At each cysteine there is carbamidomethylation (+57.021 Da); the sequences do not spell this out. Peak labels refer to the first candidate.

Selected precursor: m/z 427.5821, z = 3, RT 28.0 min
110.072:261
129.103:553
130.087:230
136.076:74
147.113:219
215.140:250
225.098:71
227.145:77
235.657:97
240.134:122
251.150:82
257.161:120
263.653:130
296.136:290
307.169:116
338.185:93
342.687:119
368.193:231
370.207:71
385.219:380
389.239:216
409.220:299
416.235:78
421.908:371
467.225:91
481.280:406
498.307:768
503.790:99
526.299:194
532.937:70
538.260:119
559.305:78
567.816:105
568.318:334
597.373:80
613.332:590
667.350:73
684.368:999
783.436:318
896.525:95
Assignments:
imm H: 110.072
y1-H2O: 129.103
y1-NH3: 130.087
y1: 147.113
int SH: 225.098
b2-NH3: 240.134
int HL: 251.150
b2: 257.161
y4++: 263.653
int ASH: 296.136
y5++: 307.169
int SHL: 338.185
y6++: 342.687
b3-NH3: 368.193
int QQL: 370.207
b3: 385.219
y3: 389.239
int ASHL: 409.220
precursor-NH3+++: 421.908
int SHLE: 467.225
b4-NH3: 481.280
b4: 498.307
y9-H2O++: 503.790
y4: 526.299
b10-NH3++: 559.305
b10++: 567.816
b5: 597.373
y5: 613.332
y6: 684.368
y7: 783.436
y8: 896.525
Possible sequences: {"KQQLVASHLEK": "99%"}
Mods: none; Theoretical neutral mass: 1279.7248 Da; Error: -0.3 ppm; Backbone bonds with an ion: 8 of 10; Protein match: Dynactin subunit 2 (DCTN2, Q13561); Precursor neutral mass: 1279.724 Da; Order not shown by the fragments: K1-Q2, L9-E10

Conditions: Sample: Homo sapiens. Fragmentation | HCD.